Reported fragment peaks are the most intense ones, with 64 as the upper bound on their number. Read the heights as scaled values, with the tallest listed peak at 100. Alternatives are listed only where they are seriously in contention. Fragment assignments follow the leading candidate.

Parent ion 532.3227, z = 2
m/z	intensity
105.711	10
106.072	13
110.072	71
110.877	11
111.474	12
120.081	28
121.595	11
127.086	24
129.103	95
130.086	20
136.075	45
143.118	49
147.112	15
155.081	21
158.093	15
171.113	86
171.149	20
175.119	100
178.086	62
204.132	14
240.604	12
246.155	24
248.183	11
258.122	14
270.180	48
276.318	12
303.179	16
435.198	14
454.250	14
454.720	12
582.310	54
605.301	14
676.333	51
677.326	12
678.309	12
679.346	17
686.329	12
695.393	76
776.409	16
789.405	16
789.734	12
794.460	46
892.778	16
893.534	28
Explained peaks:
y1+	175.119
b2+	171.113
y6+	695.393
H immonium	110.072
y5+	582.310
a2+	143.118
b3+	270.180
y7+	794.460
y8+	893.534
y2+	246.155
y1-NH3+	158.093
y4+	454.250
Sequences that fit:
* AVVVIQAHAR (confidence 0.99)
Mods: none
Formula: C47H82N16O12
Precursor error: +1.0 ppm
Intensity explained: 48%
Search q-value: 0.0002
Organism: Homo sapiens
Neutral mass: 1062.631 Da
Order not shown by the fragments: A1-V2, A7-H8

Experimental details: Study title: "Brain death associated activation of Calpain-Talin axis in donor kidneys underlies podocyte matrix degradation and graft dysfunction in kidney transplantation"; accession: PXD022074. The sample under study is from Homo sapiens. Experimental condition: run type: fraction series; material: kidney cortex biopsy, pooled; fraction: gel slice 05. Proteins were cut into peptides with trypsin. Instrument used: Q Exactive HF.